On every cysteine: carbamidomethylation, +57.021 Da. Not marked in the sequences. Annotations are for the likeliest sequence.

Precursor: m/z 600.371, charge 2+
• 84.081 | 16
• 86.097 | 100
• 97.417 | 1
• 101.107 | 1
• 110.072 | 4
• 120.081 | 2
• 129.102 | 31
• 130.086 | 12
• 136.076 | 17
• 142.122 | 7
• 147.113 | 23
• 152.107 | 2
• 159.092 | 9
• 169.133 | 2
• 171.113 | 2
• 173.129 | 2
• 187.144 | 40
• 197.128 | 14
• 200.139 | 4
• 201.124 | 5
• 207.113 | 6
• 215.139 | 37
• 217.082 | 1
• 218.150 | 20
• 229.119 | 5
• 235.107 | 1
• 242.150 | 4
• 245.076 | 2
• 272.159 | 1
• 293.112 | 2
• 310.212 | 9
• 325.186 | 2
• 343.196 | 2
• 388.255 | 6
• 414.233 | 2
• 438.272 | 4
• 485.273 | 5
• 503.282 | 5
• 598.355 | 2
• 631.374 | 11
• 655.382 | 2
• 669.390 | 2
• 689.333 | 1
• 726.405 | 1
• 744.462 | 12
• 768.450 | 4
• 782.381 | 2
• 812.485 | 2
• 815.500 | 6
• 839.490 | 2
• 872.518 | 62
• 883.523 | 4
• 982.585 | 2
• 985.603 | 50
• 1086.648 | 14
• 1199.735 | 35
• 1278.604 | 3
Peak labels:
84.081 imm. K-NH3
86.097 imm. L/I
101.107 imm. K
129.102 y(1)-H2O
130.086 y(1)-NH3
147.113 y(1)
171.113 internal IG
187.144 a(2)
197.128 b(2)-H2O
200.139 y(2)-H2O
201.124 y(2)-NH3
215.139 b(2)
218.150 y(2)
242.150 internal IGA
272.159 internal TIG
310.212 b(3)-H2O
343.196 internal TIGA
388.255 y(4)
414.233 internal KDAV
438.272 b(5)-H2O
485.273 y(5)-H2O
503.282 y(5)
631.374 y(6)
744.462 y(7)
812.485 b(8)
815.500 y(8)
872.518 y(9)
883.523 b(9)
982.585 b(10)
985.603 y(10)
1086.648 y(11)
1199.735 precursor
Candidates, best first:
1) LTIGALKDAVAK 0.99
Modifications: none; Elemental formula: C54H98N14O16; Share of listed intensity explained: 86%; Bond coverage: 11 of 11; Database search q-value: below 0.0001; Taxon: Nitrososphaera viennensis; Order not shown by the fragments: none

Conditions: This sample is of Nitrososphaera viennensis EN76 origin. Biomass filtered, bead-beating lysis, TRIzol protein extraction, methanol/acetone wash, in-solution Lys-C/trypsin digestion, desalting; 0.5 µg peptides on EASY-Spray C18, label-free DDA HCD on Q Exactive Plus. Experimental condition: strain: EN76; material: cells; treatment: copper limitation (TETA chelator); time: 13 days; extract: TRIzol protein extract. The digesting enzyme was trypsin. Analysis was carried out on Q Exactive Plus. The software merged each recognised isotope cluster into one peak at charge 1.